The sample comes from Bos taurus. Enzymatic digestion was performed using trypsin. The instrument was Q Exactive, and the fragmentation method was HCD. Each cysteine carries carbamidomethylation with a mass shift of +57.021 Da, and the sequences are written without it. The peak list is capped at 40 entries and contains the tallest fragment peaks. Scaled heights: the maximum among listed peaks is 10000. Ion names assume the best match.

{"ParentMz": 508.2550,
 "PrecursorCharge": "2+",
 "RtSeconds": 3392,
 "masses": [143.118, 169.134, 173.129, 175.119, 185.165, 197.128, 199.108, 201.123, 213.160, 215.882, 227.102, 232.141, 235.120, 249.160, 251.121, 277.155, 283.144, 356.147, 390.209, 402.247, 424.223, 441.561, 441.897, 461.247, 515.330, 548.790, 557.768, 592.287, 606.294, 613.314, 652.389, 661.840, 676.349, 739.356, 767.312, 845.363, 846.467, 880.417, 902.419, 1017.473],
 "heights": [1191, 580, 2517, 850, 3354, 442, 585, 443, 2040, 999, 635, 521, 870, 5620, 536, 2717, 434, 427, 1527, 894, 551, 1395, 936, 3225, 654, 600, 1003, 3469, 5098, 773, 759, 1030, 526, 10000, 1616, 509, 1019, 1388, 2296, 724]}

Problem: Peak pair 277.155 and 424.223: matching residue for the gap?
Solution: Between the peaks lies a gap of 147.068, matching phenylalanine (F), for which the residue mass is 147.068.

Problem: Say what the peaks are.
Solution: y1 175.119; a2 249.160; b2 277.155; y4 390.209; b3 424.223; y5 461.247; y6 592.287; y7 739.356; y8 902.419

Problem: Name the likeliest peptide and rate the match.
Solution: IYFMAGASR [confident, 99%]

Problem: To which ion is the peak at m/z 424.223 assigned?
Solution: Peak at m/z 424.223, assigned b3: the first 3 residues (IYF), charge 1+.

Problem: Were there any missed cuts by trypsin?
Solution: No site was missed.

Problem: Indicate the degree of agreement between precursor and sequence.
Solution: Calc. m/z 508.2551, error -0.2 ppm.

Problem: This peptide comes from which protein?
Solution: Endoplasmin (HSP90B1, Q95M18), residues 538 to 546.